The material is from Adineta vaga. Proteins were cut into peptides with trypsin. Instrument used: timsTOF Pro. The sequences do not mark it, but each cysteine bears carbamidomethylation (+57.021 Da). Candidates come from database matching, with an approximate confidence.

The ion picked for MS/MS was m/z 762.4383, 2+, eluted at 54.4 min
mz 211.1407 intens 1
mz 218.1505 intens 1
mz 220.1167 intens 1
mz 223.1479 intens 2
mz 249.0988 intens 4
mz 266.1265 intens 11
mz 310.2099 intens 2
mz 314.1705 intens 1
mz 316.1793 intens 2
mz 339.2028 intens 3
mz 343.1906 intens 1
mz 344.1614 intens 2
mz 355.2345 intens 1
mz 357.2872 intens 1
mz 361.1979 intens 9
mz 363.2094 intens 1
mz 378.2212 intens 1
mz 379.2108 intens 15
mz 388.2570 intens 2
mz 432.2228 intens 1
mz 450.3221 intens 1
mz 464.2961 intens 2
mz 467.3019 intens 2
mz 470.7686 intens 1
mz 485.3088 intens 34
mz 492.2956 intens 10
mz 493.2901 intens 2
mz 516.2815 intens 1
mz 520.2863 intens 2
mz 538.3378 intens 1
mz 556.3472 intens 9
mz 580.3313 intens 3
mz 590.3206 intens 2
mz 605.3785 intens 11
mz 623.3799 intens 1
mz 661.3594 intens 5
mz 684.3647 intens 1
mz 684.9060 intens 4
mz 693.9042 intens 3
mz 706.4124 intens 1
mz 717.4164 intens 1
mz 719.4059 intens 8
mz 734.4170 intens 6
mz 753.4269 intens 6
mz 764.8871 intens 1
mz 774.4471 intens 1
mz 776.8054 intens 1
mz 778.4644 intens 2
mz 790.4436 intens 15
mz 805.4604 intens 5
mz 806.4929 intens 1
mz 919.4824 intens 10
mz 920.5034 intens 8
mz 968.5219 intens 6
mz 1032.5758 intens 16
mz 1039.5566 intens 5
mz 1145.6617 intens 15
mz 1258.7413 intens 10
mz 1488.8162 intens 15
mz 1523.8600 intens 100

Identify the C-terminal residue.
Lysine, written K.

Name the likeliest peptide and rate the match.
HQILLEAYAPLGAK - 99%

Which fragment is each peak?
y2 (218.15); b2-NH3 (249.10); b2 (266.13); int. LEA (314.17); int. APLG (339.20); int. QIL (355.23); b3-H2O (361.20); b3 (379.21); y4 (388.26); a4 (464.30); y5 (485.31); b4 (492.30); b9^2+ (520.29); y6 (556.35); b5 (605.38); y13-H2O^2+ (684.91); y13^2+ (693.90); y7 (719.41); b6 (734.42); prec-H2O^2+ (753.43); y8 (790.44); b7 (805.46); y9 (919.48); b8 (968.52); y10 (1032.58); b9 (1039.56); y11 (1145.66); y12 (1258.74); prec (1523.86)

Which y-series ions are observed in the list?
y2, y4, y5, y6, y7, y8, y9, y10, y11, y12 and y13.